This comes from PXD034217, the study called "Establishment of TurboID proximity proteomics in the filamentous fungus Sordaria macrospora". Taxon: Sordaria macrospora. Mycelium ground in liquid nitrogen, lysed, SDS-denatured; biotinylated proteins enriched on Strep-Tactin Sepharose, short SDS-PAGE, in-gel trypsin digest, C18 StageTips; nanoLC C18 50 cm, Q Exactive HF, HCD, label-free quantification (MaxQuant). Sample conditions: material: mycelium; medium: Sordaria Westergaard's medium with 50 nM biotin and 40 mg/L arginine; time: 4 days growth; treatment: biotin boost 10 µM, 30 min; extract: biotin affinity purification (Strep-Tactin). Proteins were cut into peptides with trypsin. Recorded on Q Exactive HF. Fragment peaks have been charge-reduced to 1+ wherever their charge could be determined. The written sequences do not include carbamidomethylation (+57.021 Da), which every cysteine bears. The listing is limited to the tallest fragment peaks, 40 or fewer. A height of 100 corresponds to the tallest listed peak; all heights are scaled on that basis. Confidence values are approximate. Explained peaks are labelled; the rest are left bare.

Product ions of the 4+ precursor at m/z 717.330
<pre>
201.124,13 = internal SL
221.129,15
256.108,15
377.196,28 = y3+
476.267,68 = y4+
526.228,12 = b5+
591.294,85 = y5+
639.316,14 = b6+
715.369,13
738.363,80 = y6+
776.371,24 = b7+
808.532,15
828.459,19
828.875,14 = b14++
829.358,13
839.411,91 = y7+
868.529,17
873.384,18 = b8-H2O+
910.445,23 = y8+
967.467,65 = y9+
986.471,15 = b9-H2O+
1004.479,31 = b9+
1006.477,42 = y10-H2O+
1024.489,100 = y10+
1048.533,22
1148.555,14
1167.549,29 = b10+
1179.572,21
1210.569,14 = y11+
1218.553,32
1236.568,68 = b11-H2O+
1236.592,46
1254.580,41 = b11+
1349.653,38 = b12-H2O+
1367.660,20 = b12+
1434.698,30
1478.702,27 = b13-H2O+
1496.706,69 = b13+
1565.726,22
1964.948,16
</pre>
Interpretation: ETSHALHN[+0.9840]LYSLECWGGATFDVAMR, fairly high, 95%
Elemental formula: C125H184N34O40S2
Monoisotopic mass: 2865.2850 Da
Explained intensity: 77%
Cleavages seen: 17 of 24
Species: Sordaria macrospora
Order taken from the database: E1-A5, N8-L9, A23-R25